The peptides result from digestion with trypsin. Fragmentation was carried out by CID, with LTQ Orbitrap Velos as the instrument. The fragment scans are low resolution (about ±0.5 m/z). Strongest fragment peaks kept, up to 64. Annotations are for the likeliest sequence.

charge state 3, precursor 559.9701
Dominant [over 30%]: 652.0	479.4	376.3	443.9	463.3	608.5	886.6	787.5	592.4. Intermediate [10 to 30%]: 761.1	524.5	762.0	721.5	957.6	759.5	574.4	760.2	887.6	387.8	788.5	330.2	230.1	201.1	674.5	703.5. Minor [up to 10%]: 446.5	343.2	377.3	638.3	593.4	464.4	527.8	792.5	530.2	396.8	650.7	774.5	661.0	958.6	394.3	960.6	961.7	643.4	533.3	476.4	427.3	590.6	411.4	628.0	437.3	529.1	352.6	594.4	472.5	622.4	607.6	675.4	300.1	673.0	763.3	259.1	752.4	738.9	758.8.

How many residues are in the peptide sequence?
It contains 11 residues.

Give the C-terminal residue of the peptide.
Residue: lysine (K).

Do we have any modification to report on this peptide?
Yes, this peptide carries a TMT 6/10/11-plex tag on the N-terminus and a TMT 6/10/11-plex tag on K11.

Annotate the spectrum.
376.3 → y1
463.3 → y2
592.4 → y3
721.5 → y4
792.5 → y5
396.8 → y5^2
446.5 → y6^2
674.5 → b4
787.5 → b5
394.3 → b5^2
886.6 → b6
443.9 → b6^2
957.6 → b7
479.4 → b7^2
608.5 → b9^2
652.0 → b10^2
574.4 → y3-H2O
703.5 → y4-H2O
774.5 → y5-H2O
387.8 → y5-H2O^2
377.3 → y1+i
464.4 → y2+i
593.4 → y3+i
675.4 → b4+i
788.5 → b5+i
887.6 → b6+i
958.6 → b7+i

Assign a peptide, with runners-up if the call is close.
(+229.16)-EADEIVAEESK(+229.16) (prob. 0.99)